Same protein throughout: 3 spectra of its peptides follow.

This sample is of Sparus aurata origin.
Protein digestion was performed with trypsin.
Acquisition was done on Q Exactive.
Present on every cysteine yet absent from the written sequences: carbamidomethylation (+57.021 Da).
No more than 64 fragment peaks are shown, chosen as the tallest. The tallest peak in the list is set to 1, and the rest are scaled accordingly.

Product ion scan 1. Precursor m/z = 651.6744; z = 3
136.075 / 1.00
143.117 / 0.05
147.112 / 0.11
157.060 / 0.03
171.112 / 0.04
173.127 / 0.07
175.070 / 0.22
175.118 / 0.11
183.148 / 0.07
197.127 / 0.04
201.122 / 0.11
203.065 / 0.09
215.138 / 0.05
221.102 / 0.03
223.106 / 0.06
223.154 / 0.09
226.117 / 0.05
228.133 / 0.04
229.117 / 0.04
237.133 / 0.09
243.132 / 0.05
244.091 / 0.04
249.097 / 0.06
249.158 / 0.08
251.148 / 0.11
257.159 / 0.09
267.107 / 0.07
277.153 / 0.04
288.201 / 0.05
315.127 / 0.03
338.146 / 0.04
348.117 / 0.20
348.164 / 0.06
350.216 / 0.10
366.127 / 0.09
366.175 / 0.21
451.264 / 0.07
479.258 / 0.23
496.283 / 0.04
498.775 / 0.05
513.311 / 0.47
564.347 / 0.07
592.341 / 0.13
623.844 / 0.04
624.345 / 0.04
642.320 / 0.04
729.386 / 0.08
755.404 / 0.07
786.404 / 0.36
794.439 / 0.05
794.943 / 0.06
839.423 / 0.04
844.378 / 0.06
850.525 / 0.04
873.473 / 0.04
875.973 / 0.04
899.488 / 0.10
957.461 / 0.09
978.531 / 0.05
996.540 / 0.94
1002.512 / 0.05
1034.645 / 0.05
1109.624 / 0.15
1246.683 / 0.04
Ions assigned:
m/z 175.118: y1+
m/z 288.201: y2+
m/z 513.311: y4+
m/z 257.159: y4++
m/z 729.386: y6+
m/z 786.404: y7+
m/z 899.488: y8+
m/z 996.540: y9+
m/z 498.775: y9++
m/z 1109.624: y10+
m/z 1246.683: y11+
m/z 623.844: y11++
m/z 794.439: y14++
m/z 875.973: y15++
m/z 203.065: b2+
m/z 366.127: b3+
m/z 844.378: b7+
m/z 957.461: b8+
m/z 496.283: y4-NH3+
m/z 624.345: y5-H2O+
m/z 978.531: y9-H2O+
m/z 348.117: b3-H2O+
m/z 175.070: a2+
m/z 143.117: int LG-CO
m/z 171.112: int LG
m/z 201.122: int EV-CO
m/z 215.138: int LE-CO
m/z 223.154: int HL-CO
m/z 226.117: int PQ
m/z 229.117: int EV
m/z 237.133: int VH
m/z 243.132: int LE
m/z 249.158: int YL-CO
m/z 251.148: int HL
m/z 277.153: int YL
m/z 348.164: int EVH-H2O
m/z 350.216: int VHL
m/z 366.175: int EVH
m/z 479.258: int LEVH
m/z 136.075: immonium Y
m/z 794.943: y14++ isotope
Leading candidate: DSYLEVHLPLGSEPQLR
Probability: 0.99
Competing matches: none

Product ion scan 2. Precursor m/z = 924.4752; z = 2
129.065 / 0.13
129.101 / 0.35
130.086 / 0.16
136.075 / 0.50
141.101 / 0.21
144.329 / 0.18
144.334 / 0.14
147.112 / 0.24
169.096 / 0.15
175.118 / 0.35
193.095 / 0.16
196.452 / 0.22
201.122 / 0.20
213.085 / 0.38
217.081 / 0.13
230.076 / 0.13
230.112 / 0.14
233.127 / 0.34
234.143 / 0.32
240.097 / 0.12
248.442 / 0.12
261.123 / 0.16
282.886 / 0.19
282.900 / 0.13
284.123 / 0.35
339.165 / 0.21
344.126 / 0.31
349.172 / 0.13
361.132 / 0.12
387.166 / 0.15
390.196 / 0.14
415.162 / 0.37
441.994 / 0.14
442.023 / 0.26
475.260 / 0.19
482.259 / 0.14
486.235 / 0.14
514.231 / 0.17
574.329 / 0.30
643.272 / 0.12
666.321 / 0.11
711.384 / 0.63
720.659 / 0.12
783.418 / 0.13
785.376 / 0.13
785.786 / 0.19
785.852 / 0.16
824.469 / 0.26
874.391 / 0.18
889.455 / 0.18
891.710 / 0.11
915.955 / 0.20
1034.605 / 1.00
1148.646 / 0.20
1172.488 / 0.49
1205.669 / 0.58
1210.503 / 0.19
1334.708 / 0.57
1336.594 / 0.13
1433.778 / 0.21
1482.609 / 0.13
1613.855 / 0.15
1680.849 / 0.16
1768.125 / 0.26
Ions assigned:
m/z 175.118: y1+
m/z 475.260: y4+
m/z 574.329: y5+
m/z 711.384: y6+
m/z 824.469: y7+
m/z 1034.605: y9+
m/z 1148.646: y10+
m/z 1205.669: y11+
m/z 1334.708: y12+
m/z 1433.778: y13+
m/z 169.096: b2+
m/z 284.123: b3+
m/z 415.162: b4+
m/z 514.231: b5+
m/z 643.272: b6+
m/z 141.101: a2+
m/z 387.166: a4+
m/z 486.235: a5+
m/z 915.955: parent-NH3++
m/z 344.126: int PDM
Leading candidate: APDMVEGNPLLHVSNVR
Probability: 0.99
Competing matches: none

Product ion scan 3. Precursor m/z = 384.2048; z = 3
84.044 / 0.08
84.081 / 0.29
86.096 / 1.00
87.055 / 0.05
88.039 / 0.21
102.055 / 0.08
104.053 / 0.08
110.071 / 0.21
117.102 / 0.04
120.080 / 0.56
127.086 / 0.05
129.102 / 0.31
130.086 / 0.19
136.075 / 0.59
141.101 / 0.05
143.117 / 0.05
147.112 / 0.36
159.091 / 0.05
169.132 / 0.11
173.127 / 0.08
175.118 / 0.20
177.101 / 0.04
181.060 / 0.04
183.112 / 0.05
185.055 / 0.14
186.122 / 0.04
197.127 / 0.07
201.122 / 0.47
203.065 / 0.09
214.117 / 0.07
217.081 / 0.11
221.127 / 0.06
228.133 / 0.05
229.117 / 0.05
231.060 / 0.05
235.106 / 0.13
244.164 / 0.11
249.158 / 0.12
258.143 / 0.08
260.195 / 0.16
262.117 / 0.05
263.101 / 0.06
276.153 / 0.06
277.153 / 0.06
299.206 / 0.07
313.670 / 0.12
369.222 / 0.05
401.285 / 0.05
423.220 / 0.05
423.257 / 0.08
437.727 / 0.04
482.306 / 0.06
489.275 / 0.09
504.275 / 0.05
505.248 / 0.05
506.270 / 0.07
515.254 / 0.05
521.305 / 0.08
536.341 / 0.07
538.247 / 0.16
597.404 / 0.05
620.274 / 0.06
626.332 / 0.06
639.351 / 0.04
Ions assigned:
m/z 175.118: y1+
m/z 489.275: y4+
m/z 626.332: y5+
m/z 313.670: y5++
m/z 437.727: y7++
m/z 277.153: b2+
m/z 249.158: a2+
m/z 86.096: immonium L/I
m/z 87.055: immonium N
m/z 110.071: immonium H
m/z 120.080: immonium F
m/z 136.075: immonium Y
Leading candidate: YLTFHNTVR
Probability: 0.98
Competing matches: none

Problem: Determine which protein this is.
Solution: Acyl-CoA thioesterase 9, tandem duplicate 1 (ACOT9, A0A671XFC5).

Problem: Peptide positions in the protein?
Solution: APDMVEGNPLLHVSNVR (31-47), DSYLEVHLPLGSEPQLR (91-107), YLTFHNTVR (110-118).

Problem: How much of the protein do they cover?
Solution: They cover 43 of 434 residues (10%).